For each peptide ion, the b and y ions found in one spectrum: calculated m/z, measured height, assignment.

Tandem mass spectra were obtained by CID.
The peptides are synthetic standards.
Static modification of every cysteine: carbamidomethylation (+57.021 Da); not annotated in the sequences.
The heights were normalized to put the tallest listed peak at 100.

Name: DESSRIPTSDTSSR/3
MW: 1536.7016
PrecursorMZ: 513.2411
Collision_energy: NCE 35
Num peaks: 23
245.077 25 b2
326.648 1 y6++
332.109 3 b3
344.667 3 b6++
349.183 3 y3
393.193 2 b7++
425.699 25 y8++
443.717 6 b8++
450.231 5 y4
482.241 3 y9++
487.233 4 b9++
544.746 2 b10++
560.291 2 y10++
565.258 4 y5
575.242 4 b5
595.270 7 b11++
603.807 7 y11++
638.786 54 b12++
647.323 100 y12++
652.290 7 y6
688.326 13 b6
753.337 2 y7
850.390 4 y8

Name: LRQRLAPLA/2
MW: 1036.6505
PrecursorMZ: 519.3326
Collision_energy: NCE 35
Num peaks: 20
203.139 3 y2
270.192 6 b2
277.680 8 b4++
300.192 20 y3
320.711 3 y6++
334.222 5 b5++
369.740 16 b6++
371.229 5 y4
398.251 3 b3
418.267 7 b7++
462.791 7 y8++
474.809 20 b8++
484.313 100 y5
554.352 4 b4
640.414 4 y6
667.436 2 b5
738.473 3 b6
768.473 22 y7
835.526 1 b7
924.574 5 y8

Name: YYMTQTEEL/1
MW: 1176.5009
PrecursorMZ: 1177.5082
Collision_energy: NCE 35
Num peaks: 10
458.174 5 b3
491.235 4 y4
559.222 7 b4
619.293 11 y5
687.281 33 b5
720.341 25 y6
788.328 26 b6
851.382 19 y7
917.371 40 b7
1046.414 100 b8

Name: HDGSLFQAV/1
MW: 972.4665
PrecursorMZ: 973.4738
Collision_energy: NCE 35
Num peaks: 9
397.147 2 b4
464.250 3 y4
510.231 13 b5
657.299 42 b6
664.366 2 y6
721.388 6 y7
785.358 62 b7
836.415 4 y8
856.395 100 b8